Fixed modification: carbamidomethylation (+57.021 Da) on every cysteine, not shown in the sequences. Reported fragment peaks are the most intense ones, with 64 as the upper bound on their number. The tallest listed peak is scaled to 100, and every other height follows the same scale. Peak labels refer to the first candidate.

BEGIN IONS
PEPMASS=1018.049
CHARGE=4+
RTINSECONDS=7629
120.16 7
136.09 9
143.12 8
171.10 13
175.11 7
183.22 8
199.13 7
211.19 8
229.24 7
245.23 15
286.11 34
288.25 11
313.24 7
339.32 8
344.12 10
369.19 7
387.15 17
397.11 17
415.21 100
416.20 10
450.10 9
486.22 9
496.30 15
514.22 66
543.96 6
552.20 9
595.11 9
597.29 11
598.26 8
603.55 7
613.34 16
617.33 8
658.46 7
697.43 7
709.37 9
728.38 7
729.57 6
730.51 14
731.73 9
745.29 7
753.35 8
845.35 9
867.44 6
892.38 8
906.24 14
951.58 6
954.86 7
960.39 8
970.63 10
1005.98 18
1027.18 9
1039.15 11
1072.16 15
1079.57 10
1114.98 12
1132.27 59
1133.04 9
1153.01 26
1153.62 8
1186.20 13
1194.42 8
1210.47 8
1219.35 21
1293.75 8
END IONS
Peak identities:
y1 +R: 175.11
y2 +I: 288.25
y5 +LSE: 617.33
y6 +L: 730.51
y8 +DD: 960.39
y16^2+: 906.24
y17^2+ +E: 970.63
y18^2+ +I: 1027.18
y20^2+ +PI: 1132.27
y27^3+: 1005.98
y28^3+ +V: 1039.15
y29^3+ +V: 1072.16
y30^3+ +Q: 1114.98
y31^3+ +D: 1153.01
y32^3+ +V: 1186.20
y33^3+ +V: 1219.35
b2 +[Delta:H(2)C(2)]-SG: 171.10
b3 +D: 286.11
b4 +E: 415.21
b5 +V: 514.22
b6 +V: 613.34
b7 +D: 728.38
b4-H2O: 397.11
b5-H2O: 496.30
a2: 143.12
a4: 387.15
a5 or y4-H2O: 486.22
b4 M+1: 416.20
Peptide: [Delta:H(2)C(2)]-SGDEVVDQVVRPTGLLDPIIEVRPVATQVDDLLSEIR (0.90)
Mods: an acetaldehyde adduct on the N-terminus
Theoretical neutral mass: 4068.1743 Da
Share of listed intensity explained: 66%
Cleavages seen: 18 of 36
Measured neutral mass: 4068.167 Da

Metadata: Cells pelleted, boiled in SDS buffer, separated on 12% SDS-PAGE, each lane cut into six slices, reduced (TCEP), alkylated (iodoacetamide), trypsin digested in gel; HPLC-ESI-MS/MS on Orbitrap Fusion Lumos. Sample details: organism: Salmonella enterica serovar Typhimurium; material: cells; medium: M9CA medium with glucose. Protease used: trypsin. Instrument | Orbitrap Fusion Lumos. Fragment m/z values are accurate only to about 0.5.